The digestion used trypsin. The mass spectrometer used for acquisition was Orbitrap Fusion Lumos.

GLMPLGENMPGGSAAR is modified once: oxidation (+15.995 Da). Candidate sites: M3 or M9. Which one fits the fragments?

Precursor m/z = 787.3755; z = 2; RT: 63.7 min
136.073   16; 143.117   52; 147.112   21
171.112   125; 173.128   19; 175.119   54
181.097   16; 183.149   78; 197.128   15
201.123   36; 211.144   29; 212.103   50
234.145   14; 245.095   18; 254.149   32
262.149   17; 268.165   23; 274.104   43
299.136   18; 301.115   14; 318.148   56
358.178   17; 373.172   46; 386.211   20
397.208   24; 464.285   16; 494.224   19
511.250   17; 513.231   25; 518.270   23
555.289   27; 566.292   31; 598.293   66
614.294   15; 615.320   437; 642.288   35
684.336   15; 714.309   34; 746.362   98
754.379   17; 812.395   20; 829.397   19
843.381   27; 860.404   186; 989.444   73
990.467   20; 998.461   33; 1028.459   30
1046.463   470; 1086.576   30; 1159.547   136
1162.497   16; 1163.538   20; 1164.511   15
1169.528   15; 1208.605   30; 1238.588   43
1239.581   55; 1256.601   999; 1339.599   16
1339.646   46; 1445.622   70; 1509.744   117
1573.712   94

The site is M3, that is, GLM[Oxidation]PLGENMPGGSAAR. A fit to y9 at 860.404, y11 at 1046.463 and y13 at 1256.601 is obtained with M3 and not with M9.

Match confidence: 99%
Peak annotations: y1 = 175.119, y6 = 518.270, y7 = 615.320, y8 = 746.362, y9 = 860.404, y10 = 989.444, y11 = 1046.463, y12 = 1159.547, y13 = 1256.601, b2 = 171.112, b3 = 318.148, y4-H2O = 386.211, y7-NH3 = 598.293, y9-NH3 = 843.381, y11-H2O = 1028.459, y13-H2O = 1238.588, y13-NH3 = 1239.581, y14-CH4SO = 1339.646, b3-CH4SO = 254.149, b5-CH4SO = 464.285, a2 = 143.117, internal PL-CO = 183.149, internal PL = 211.144, internal PGG = 212.103, internal M[Oxidation]P = 245.095, internal PLG = 268.165, internal PGGS = 299.136, internal GEN = 301.115, internal LM[Oxidation]P = 358.178, internal PLGE = 397.208, internal PLGEN = 511.250, internal PLGENM = 642.288